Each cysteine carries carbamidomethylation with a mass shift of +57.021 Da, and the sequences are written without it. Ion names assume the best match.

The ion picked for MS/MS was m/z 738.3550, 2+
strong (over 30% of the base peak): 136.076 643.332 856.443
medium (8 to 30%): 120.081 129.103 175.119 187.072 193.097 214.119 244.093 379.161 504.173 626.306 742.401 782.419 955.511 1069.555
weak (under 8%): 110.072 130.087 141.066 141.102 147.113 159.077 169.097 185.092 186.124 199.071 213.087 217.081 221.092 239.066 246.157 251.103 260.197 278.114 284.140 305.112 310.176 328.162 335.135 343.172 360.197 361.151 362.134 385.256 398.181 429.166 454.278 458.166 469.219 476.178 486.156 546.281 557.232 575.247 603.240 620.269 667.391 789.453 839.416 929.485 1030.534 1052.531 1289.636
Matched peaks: 175.12 [y1 +R], 246.16 [y2 +A], 360.20 [y3 +N], 546.28 [y4 +W], 643.33 [y5 +P], 742.40 [y6 +V], 856.44 [y7 +N], 955.51 [y8 +V], 1069.56 [y9 +N], 1289.64 [y11 +GY], 187.07 [b2 +GE], 244.09 [b3 +G], 620.27 [b6 +YNV], 343.17 [y3-NH3], 626.31 [y5-NH3], 839.42 [y7-NH3], 1052.53 [y9-NH3], 504.17 [b5-NH3], 603.24 [b6-NH3], 159.08 [a2], 186.12 [int NV-CO], 193.10 [int GY-CO], 214.12 [int NV], 221.09 [int GY], 278.11 [int YN], 284.14 [int PW], 328.16 [int NVN], 335.14 [int GYN], 398.18 [int PWN], 469.22 [int PWNA], 136.08 [imm(Y)]
Proposed peptide: GEGYNVNVPWNAR
Reliability: secure, 99%
Could also be: nothing close
Formula: C65H94N20O20 | Precursor mass error: +0.1 ppm | Intensity explained: 73% | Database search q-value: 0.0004 | Precursor neutral mass: 1474.695 Da | Residues whose order the peaks leave open: G1-E2

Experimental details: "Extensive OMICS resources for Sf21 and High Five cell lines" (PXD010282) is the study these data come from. Organisms in this study: Spodoptera frugiperda and Trichoplusia ni. Sample details: strain: Sf21; material: cells; extract: tryptic peptides, high pH reversed-phase prefractionated; method: MaxQuant Andromeda peak list, HCD FTMS. The proteins had been digested by trypsin. Multiply charged fragments may be listed at their singly charged m/z, since the data were charge-deconvoluted.